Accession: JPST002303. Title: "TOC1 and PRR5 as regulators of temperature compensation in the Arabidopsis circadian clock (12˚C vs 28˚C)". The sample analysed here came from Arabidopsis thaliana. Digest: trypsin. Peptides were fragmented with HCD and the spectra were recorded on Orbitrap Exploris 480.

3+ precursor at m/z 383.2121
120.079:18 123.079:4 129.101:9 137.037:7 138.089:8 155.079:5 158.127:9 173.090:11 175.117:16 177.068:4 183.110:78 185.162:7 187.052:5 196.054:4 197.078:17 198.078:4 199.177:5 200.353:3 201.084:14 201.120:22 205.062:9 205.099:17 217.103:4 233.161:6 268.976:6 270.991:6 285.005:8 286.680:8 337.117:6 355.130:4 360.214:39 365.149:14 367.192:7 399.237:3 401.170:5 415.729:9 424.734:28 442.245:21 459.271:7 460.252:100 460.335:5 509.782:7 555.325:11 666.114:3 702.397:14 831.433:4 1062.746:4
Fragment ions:
m/z 175.117: y1
m/z 459.271: y3
m/z 286.680: y4 2+
m/z 360.214: y5 2+
m/z 424.734: y6 2+
m/z 460.252: y7 2+
m/z 509.782: y8 2+
m/z 442.245: y3-NH3
m/z 555.325: y4-NH3
m/z 702.397: y5-NH3
m/z 831.433: y6-NH3
m/z 415.729: y6-H2O 2+
m/z 201.120: a2
m/z 173.090: internal AE-CO
m/z 201.084: internal AE
m/z 120.079: immonium F
Candidate peptides:
  EVAEFIQRR (0.99)
Precursor mass error: -0.1 ppm; Share of listed intensity explained: 54%; Backbone bonds with an ion: 7 of 8; Source protein: Glutamate--glyoxylate aminotransferase 1 (GGAT1, Q9LR30); Measured neutral mass: 1146.614 Da; Residues the ladder does not order: Q7-R8